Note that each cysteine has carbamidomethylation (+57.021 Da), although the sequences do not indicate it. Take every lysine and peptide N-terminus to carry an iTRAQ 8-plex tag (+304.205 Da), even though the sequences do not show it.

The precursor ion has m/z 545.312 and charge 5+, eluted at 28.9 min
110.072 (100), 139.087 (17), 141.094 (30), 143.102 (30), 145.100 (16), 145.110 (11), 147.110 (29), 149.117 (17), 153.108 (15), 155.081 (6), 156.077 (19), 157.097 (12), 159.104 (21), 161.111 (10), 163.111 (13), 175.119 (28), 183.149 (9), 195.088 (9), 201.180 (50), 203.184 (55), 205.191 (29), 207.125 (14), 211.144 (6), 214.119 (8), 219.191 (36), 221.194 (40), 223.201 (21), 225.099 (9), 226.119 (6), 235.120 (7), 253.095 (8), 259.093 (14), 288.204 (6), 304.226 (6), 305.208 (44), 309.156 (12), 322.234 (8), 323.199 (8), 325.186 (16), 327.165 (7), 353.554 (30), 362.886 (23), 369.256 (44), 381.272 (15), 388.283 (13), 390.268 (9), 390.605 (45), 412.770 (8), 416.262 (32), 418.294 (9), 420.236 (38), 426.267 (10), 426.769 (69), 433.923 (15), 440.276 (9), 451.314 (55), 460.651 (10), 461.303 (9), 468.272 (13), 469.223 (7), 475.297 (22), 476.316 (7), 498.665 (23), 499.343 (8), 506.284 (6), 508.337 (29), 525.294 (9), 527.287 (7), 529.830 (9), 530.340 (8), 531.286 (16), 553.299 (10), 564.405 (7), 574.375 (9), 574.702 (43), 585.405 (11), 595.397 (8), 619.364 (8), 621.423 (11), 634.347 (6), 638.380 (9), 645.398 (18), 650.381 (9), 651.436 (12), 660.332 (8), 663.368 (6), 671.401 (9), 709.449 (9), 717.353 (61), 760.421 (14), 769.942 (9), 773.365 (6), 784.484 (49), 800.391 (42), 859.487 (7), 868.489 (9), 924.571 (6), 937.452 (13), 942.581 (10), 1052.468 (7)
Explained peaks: 451.314 y1 +K, 508.337 y2 +G, 645.398 y3 +H, 323.199 y3 2+, 760.421 y4 +D, 859.487 y5 +V, 527.287 y7 2+ +GH, 634.347 y9 2+ +TI, 420.236 b1 +D, 426.769 b2 2+ +K, 475.297 b3 2+ +P, 362.886 b4 3+ +H, 650.381 b6 2+ +VN, 433.923 b6 3+, 769.942 b9-H2O 2+, 110.072 imm. H, 305.208 whole tag
Top candidate: DKPHVNVGTIGHVDHGK, probability 0.99
Calculated mass: 2721.5443 Da | Matched intensity: 26% | Bond coverage: 12 of 16 | Measured neutral mass: 2721.524 Da | Residues whose order the peaks leave open: V5-N6, V7-G8, T9-I10, G11-H12

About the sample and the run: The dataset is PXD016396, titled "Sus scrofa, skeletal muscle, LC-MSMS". Material from Sus scrofa domesticus was analysed. Sample details: run type: fraction series; strain: Duroc x Landrace x Large White crossbred; material: longissimus dorsi skeletal muscle; multiplexed diets: control (1.31% lysine), lysine deficiency (0.83% lysine), lysine rescue, pooled reference; fraction: 14. The peptides come from proteins digested with trypsin. Peptides were fragmented with HCD and the spectra were recorded on Orbitrap Fusion.